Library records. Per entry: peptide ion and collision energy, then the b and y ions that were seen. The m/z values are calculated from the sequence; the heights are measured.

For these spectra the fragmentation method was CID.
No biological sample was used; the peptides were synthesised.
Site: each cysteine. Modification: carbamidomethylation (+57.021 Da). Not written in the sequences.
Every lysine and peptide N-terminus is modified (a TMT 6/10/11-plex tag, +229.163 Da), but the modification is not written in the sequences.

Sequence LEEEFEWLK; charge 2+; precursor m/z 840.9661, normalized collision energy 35
343.254 [210] (b(1)+)
376.276 [539] (y(1)+)
472.297 [380] (b(2)+)
489.360 [340] (y(2)+)
601.339 [390] (b(3)+)
675.439 [809] (y(3)+)
730.382 [609] (b(4)+)
804.482 [310] (y(4)+)
877.450 [340] (b(5)+)
951.550 [519] (y(5)+)
1006.493 [999] (b(6)+)
1080.593 [390] (y(6)+)
1192.572 [500] (b(7)+)
1209.635 [390] (y(7)+)
1305.656 [420] (b(8)+)
1338.678 [340] (y(8)+)

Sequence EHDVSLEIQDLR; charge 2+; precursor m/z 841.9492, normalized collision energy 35
288.203 [569] (y(2)+)
359.213 [190] (b(1)+)
403.230 [20] (y(3)+)
455.745 [10] (b(6)++)
496.272 [130] (b(2)+)
520.267 [120] (b(7)++)
531.289 [30] (y(4)+)
576.809 [20] (b(8)++)
611.299 [999] (b(3)+)
644.373 [260] (y(5)+)
662.846 [60] (y(11)++)
698.351 [90] (b(10)++)
710.367 [220] (b(4)+)
754.893 [30] (b(11)++)
773.415 [70] (y(6)+)
797.399 [110] (b(5)+)
886.499 [100] (y(7)+)
910.483 [110] (b(6)+)
973.531 [250] (y(8)+)
1039.526 [330] (b(7)+)
1072.600 [809] (y(9)+)
1152.610 [130] (b(8)+)
1187.627 [180] (y(10)+)
1280.668 [50] (b(9)+)
1324.686 [210] (y(11)+)
1395.695 [839] (b(10)+)
1508.779 [60] (b(11)+)

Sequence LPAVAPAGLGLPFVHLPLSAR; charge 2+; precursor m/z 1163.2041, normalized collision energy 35
333.188 [40] (y(3)+)
343.254 [200] (b(1)+)
440.307 [20] (b(2)+)
511.344 [180] (b(3)+)
543.325 [200] (y(5)+)
568.832 [30] (y(10)++)
610.413 [440] (b(4)+)
653.885 [70] (y(12)++)
656.409 [110] (y(6)+)
681.450 [569] (b(5)+)
774.456 [40] (y(15)++)
778.502 [30] (b(6)+)
793.468 [190] (y(7)+)
822.983 [180] (y(16)++)
835.503 [100] (b(15)++)
849.540 [100] (b(7)+)
858.501 [140] (y(17)++)
892.536 [160] (y(8)+)
906.561 [110] (b(8)+)
908.036 [30] (y(18)++)
992.081 [340] (y(20)++)
1019.645 [130] (b(9)+)
1076.667 [170] (b(10)+)
1136.657 [619] (y(10)+)
1189.751 [190] (b(11)+)
1249.742 [50] (y(11)+)
1306.763 [260] (y(12)+)
1419.847 [80] (y(13)+)
1433.872 [10] (b(13)+)
1476.869 [120] (y(14)+)
1532.940 [70] (b(14)+)
1547.906 [50] (y(15)+)
1644.958 [999] (y(16)+)
1669.999 [130] (b(15)+)
1715.995 [370] (y(17)+)
1783.083 [100] (b(16)+)
1815.064 [60] (y(18)+)
1886.101 [60] (y(19)+)
1983.154 [410] (y(20)+)

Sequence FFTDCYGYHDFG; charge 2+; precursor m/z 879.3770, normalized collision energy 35
377.239 [20] (b(1)+)
475.194 [80] (y(4)+)
524.307 [10] (b(2)+)
625.355 [20] (b(3)+)
638.257 [10] (y(5)+)
695.278 [30] (y(6)+)
710.813 [210] (b(9)++)
740.382 [170] (b(4)+)
768.327 [999] (b(10)++)
841.861 [410] (b(11)++)
858.342 [30] (y(7)+)
900.412 [40] (b(5)+)
1018.372 [80] (y(8)+)
1063.476 [60] (b(6)+)
1120.497 [110] (b(7)+)
1283.560 [300] (b(8)+)
1381.515 [20] (y(11)+)

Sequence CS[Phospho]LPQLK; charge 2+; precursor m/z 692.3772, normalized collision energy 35
376.276 [250] (y(1)+)
390.201 [130] (b(1)+)
414.281 [30] (y(5)++)
489.360 [90] (y(2)+)
557.199 [110] (b(2)+)
617.418 [50] (y(3)+)
670.283 [160] (b(3)+)
714.471 [999] (y(4)+)
827.555 [579] (y(5)+)
895.395 [70] (b(5)+)
994.554 [30] (y(6)+)
1008.479 [100] (b(6)+)

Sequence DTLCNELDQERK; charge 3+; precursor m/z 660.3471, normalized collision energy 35
266.692 [130] (y(2)++)
331.213 [30] (y(3)++)
345.197 [150] (b(1)+)
376.276 [180] (y(1)+)
395.243 [999] (y(4)++)
446.245 [70] (b(2)+)
452.756 [50] (y(5)++)
509.298 [490] (y(6)++)
532.377 [40] (y(2)+)
559.329 [160] (b(3)+)
573.819 [40] (y(7)++)
630.841 [120] (y(8)++)
710.856 [90] (y(9)++)
719.360 [110] (b(4)+)
767.398 [110] (y(10)++)
789.478 [80] (y(4)+)
802.383 [110] (b(11)++)
817.922 [240] (y(11)++)
833.402 [80] (b(5)+)
904.505 [80] (y(5)+)
962.445 [270] (b(6)+)
1017.589 [20] (y(6)+)
1075.529 [60] (b(7)+)
1190.556 [360] (b(8)+)
1318.615 [10] (b(9)+)
1447.657 [60] (b(10)+)

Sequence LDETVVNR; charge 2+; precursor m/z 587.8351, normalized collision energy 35
175.119 [90] (y(1)+)
289.162 [30] (y(2)+)
343.254 [170] (b(1)+)
359.198 [10] (y(6)++)
388.230 [50] (y(3)+)
458.281 [999] (b(2)+)
487.299 [30] (y(4)+)
688.371 [160] (b(4)+)
717.389 [759] (y(6)+)
787.440 [490] (b(5)+)
832.416 [340] (y(7)+)
886.508 [440] (b(6)+)
1000.551 [360] (b(7)+)

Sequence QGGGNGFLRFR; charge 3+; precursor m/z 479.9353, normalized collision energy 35
175.119 [258] (y(1)+)
296.190 [64] (y(4)++)
322.187 [451] (y(2)+)
358.229 [322] (b(1)+)
369.724 [64] (y(5)++)
398.235 [226] (y(6)++)
415.250 [258] (b(2)+)
455.256 [161] (y(7)++)
472.272 [322] (b(3)+)
512.278 [129] (y(9)++)
529.293 [419] (b(4)+)
540.789 [580] (y(10)++)
558.809 [999] (b(9)++)
591.373 [129] (y(4)+)
632.343 [967] (b(10)++)
643.336 [387] (b(5)+)
700.358 [644] (b(6)+)
847.426 [161] (b(7)+)
960.510 [32] (b(8)+)

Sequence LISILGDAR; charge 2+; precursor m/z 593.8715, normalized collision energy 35
175.119 [20] (y(1)+)
246.156 [689] (y(2)+)
343.254 [90] (b(1)+)
456.338 [70] (b(2)+)
531.289 [20] (y(5)+)
543.370 [50] (b(3)+)
644.373 [10] (y(6)+)
656.454 [80] (b(4)+)
731.405 [70] (y(7)+)
769.539 [80] (b(5)+)
826.560 [30] (b(6)+)
844.489 [110] (y(8)+)
941.587 [999] (b(7)+)
1012.624 [30] (b(8)+)

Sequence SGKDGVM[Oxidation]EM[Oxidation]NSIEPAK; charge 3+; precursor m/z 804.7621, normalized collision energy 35
376.276 [20] (y(1)+)
423.758 [140] (b(4)++)
501.803 [10] (b(6)++)
544.366 [120] (y(3)+)
639.842 [10] (b(8)++)
673.408 [60] (y(4)+)
770.381 [30] (b(10)++)
783.889 [999] (y(12)++)
786.492 [60] (y(5)+)
846.509 [20] (b(4)+)
870.439 [50] (b(12)++)
873.524 [10] (y(6)+)
903.530 [40] (b(5)+)
934.960 [100] (b(13)++)
987.567 [20] (y(7)+)
1278.676 [10] (b(8)+)
1566.771 [20] (y(12)+)

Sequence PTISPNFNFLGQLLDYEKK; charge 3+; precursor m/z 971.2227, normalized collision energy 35
367.270 [103] (y(2)++)
376.276 [330] (y(1)+)
428.271 [196] (b(2)+)
431.792 [72] (y(3)++)
513.323 [999] (y(4)++)
541.355 [350] (b(3)+)
570.837 [72] (y(5)++)
627.379 [155] (y(6)++)
628.387 [649] (b(4)+)
683.921 [155] (y(7)++)
725.440 [51] (b(5)+)
733.534 [268] (y(2)+)
747.950 [103] (y(8)++)
776.461 [299] (y(9)++)
833.003 [144] (y(10)++)
839.482 [330] (b(6)+)
862.576 [237] (y(3)+)
906.537 [216] (y(11)++)
986.551 [185] (b(7)+)
1025.640 [556] (y(4)+)
1037.093 [51] (y(13)++)
1094.114 [62] (y(14)++)
1100.594 [299] (b(8)+)
1140.667 [577] (y(5)+)
1142.641 [783] (y(15)++)
1186.157 [783] (y(16)++)
1242.699 [155] (y(17)++)
1247.662 [258] (b(9)+)
1253.751 [536] (y(6)+)
1268.696 [288] (b(18)++)
1293.223 [41] (y(18)++)
1360.746 [196] (b(10)+)
1366.835 [206] (y(7)+)
1417.768 [82] (b(11)+)
1494.893 [31] (y(8)+)
1545.826 [93] (b(12)+)
1551.915 [247] (y(9)+)
1658.910 [41] (b(13)+)
1664.999 [62] (y(10)+)
1771.994 [31] (b(14)+)
1812.067 [21] (y(11)+)
1887.021 [227] (b(15)+)
1926.110 [21] (y(12)+)

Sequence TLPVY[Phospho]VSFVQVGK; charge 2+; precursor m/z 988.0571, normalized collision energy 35
331.218 [140] (b(1)+)
376.276 [50] (y(1)+)
433.297 [230] (y(2)+)
444.302 [529] (b(2)+)
532.366 [140] (y(3)+)
541.355 [10] (b(3)+)
640.423 [70] (b(4)+)
660.424 [230] (y(4)+)
759.493 [160] (y(5)+)
766.410 [40] (y(11)++)
822.952 [50] (y(12)++)
883.453 [70] (b(5)+)
906.561 [90] (y(6)+)
993.593 [120] (y(7)+)
1069.553 [20] (b(7)+)
1092.661 [110] (y(8)+)
1216.622 [30] (b(8)+)
1315.690 [160] (b(9)+)
1335.691 [90] (y(9)+)
1434.760 [90] (y(10)+)
1443.749 [90] (b(10)+)
1531.812 [999] (y(11)+)
1542.817 [90] (b(11)+)
1599.839 [40] (b(12)+)
1644.896 [100] (y(12)+)